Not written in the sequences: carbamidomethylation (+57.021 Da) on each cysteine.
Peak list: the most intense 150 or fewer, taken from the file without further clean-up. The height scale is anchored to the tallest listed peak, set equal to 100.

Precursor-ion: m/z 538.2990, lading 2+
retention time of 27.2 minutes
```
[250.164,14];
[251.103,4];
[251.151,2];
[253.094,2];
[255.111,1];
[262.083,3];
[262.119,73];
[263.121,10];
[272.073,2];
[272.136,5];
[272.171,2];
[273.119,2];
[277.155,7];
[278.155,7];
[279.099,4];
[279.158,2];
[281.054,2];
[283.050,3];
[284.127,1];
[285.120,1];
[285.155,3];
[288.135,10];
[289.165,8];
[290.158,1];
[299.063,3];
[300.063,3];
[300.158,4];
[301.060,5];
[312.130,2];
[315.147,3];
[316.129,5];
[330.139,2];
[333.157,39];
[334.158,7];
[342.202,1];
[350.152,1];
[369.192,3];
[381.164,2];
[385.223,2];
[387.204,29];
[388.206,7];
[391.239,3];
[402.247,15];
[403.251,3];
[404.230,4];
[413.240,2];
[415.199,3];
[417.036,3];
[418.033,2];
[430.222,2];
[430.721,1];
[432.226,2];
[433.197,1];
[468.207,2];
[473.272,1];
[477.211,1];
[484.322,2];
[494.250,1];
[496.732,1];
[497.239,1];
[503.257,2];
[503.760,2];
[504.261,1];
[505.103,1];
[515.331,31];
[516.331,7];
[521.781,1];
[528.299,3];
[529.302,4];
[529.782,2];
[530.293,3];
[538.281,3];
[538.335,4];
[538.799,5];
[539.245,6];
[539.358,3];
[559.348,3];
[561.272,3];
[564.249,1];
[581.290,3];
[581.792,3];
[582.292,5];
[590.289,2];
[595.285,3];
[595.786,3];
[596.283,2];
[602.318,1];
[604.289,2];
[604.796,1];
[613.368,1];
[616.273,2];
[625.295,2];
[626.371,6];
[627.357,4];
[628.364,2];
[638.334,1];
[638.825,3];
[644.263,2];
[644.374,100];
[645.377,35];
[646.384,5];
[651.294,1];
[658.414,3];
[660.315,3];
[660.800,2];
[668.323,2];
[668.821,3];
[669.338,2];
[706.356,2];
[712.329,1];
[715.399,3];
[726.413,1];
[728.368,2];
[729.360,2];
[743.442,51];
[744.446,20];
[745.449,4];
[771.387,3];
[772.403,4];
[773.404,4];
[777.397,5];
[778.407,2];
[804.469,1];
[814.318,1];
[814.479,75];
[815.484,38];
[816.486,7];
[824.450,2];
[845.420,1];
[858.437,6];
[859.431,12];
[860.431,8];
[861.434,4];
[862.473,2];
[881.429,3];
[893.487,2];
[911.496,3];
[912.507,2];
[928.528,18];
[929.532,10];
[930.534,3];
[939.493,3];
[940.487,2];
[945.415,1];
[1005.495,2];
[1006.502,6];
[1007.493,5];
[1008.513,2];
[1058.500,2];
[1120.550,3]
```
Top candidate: FNAVELLNR
Conf.: 99%
Intensity explained: 63%
Backbone bonds with an ion: 7 of 8
From protein: histidine kinase (MXAN_4640, Q1D3G7)
Neutral mass: 1074.583 Da
Matched peaks:
b2	262.119
b2 13C	263.121
y2-NH3	272.136
internal NAV	285.155
y2	289.165
internal AVE	300.158
b3-H2O	315.147
b3-NH3	316.129
b3	333.157
b3 13C	334.158
internal VEL	342.202
y3-NH3	385.223
y3	402.247
y3 13C	403.251
a4	404.230
internal AVEL	413.240
b4-NH3	415.199
b4	432.226
y4	515.331
y4 13C	516.331
parent-NH3 2+	529.782
b5	561.272
y5	644.374
y5 13C	645.377
y5 13C2	646.384
y6-NH3	726.413
y6	743.442
y6 13C	744.446
y6 13C2	745.449
y7	814.479
y7 13C	815.484
y7 13C2	816.486
y8-NH3	911.496
y8-NH3 13C	912.507
y8	928.528
y8 13C	929.532
y8 13C2	930.534

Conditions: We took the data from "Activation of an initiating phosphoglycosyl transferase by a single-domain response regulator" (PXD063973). The sample derives from Myxococcus xanthus DK 1622. Conditions of this sample: strain: DK1622 background; material: cells. Digestion was done with trypsin. Which instrument and fragmentation? Orbitrap Exploris 480 and HCD.